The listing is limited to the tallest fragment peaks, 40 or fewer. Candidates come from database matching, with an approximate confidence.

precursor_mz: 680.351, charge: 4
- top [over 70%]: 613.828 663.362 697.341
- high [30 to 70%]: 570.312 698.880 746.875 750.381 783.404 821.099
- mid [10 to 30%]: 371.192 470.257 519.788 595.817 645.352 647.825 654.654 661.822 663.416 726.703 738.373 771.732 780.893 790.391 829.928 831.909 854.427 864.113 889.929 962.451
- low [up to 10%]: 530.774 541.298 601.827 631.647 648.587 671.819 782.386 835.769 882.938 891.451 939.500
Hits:
* GAEIVADTFRDFAVSTVPVSGSSHLR [0.90]
Theoretical neutral mass: 2717.3773 Da | Backbone bonds with an ion: 12 of 25 | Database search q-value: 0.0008 | From protein: Putative hydrolase DDAH2 (Ddah2, Q99LD8) | Position in protein: 148-173 | Precursor neutral mass: 2717.375 Da | Order not shown by the fragments: G1-A2, D7-R10, D11-F12, P18-R26
Peak identities: b4 371.19, b5 470.26, y10^2+ 519.79, b10^2+ 530.77, b6 541.30, y11^2+ 570.31, y12^2+ 613.83, b12^2+ 661.82, y13^2+ 663.36, b13^2+ 697.34, y14^2+ 698.88, y20^3+ 726.70, b14^2+ 746.88, y21^3+ 750.38, y22^3+ 783.40, b15^2+ 790.39, y23^3+ 821.10, y16^2+ 829.93, b16-H2O^2+ 831.91, y24^3+ 864.11, y9 939.50

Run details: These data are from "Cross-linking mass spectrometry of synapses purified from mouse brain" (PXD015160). The sample was prepared from Mus musculus. Conditions of this sample: material: hippocampal synaptosomes; treatment: DSSO cross-linking. Proteins were subjected to digestion with trypsin. Setup: LTQ Orbitrap, CID.